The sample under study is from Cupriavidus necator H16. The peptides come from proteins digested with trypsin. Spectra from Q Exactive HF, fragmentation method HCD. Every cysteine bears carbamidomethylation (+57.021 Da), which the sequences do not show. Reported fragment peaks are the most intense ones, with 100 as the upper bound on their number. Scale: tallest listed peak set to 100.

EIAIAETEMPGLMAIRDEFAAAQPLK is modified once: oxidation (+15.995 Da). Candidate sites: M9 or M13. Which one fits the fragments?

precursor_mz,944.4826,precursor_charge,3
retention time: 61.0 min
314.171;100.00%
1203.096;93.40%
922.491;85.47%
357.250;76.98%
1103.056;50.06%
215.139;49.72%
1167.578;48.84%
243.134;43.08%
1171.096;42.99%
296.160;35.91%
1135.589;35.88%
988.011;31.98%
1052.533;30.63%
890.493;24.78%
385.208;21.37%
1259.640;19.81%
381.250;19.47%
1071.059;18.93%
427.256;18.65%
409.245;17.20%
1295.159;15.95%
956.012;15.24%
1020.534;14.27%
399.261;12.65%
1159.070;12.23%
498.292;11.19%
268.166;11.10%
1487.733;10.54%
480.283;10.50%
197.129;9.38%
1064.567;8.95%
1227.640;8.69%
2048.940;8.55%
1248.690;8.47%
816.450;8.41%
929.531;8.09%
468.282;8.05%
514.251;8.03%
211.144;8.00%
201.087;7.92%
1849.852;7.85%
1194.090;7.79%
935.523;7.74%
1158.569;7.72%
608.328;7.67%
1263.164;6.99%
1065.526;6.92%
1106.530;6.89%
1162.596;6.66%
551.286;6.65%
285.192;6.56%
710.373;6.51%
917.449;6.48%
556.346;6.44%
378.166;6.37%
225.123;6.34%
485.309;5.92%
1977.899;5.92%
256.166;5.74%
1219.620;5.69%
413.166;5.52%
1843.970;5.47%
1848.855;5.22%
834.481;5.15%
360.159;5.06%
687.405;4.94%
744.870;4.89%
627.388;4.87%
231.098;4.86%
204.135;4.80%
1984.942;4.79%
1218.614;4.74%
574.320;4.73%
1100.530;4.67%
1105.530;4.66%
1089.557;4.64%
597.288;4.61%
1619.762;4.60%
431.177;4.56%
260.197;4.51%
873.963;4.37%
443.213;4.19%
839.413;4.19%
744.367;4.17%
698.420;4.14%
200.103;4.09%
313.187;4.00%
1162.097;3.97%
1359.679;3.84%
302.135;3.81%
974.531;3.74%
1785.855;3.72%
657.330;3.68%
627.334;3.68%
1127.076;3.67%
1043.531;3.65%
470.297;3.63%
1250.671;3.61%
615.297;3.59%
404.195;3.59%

The site is M13, that is, EIAIAETEMPGLM[Oxidation]AIRDEFAAAQPLK. The ion evidence from y(16)^2 at 873.963, y(17)^2 at 922.491 and y(17) at 1843.970 matches a modified M13 and not a modification on M9.

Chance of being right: 0.99
Peak identities:
ion	m/z
b(3)	314.171
y(22)^2	1203.096
y(17)^2	922.491
y(3)	357.250
y(20)^2	1103.056
a(2)	215.139
y(21)^2	1167.578
b(2)	243.134
y(22)-CH4SO^2	1171.096
b(3)-H2O	296.160
y(18)^2	988.011
y(19)^2	1052.533
y(17)-CH4SO^2	890.493
internal AIAE	385.208
y(23)^2	1259.640
y(20)-CH4SO^2	1071.059
b(4)	427.256
b(4)-H2O	409.245
y(24)^2	1295.159
y(18)-CH4SO^2	956.012
y(19)-CH4SO^2	1020.534
a(4)	399.261
y(21)-NH3^2	1159.070
b(5)	498.292
internal PGL	268.166
b(5)-H2O	480.283
y(11)-H2O	1227.640
y(4)-NH3	468.282
internal PL	211.144
internal AE	201.087
y(22)-H2O^2	1194.090
y(21)-H2O^2	1158.569
y(24)-CH4SO^2	1263.164
b(7)-H2O	710.373
y(5)	556.346
b(2)-H2O	225.123
y(4)	485.309
internal AIA	256.166
y(17)	1843.970
y(6)	627.388
internal ET	231.098
y(10)	1089.557
internal AETE	431.177
y(2)	260.197
y(16)^2	873.963
b(8)-H2O	839.413
y(7)	698.420
internal AQ	200.103
internal AET	302.135
y(9)	974.531
b(6)	627.334
y(19)-H2O^2	1043.531
a(5)	470.297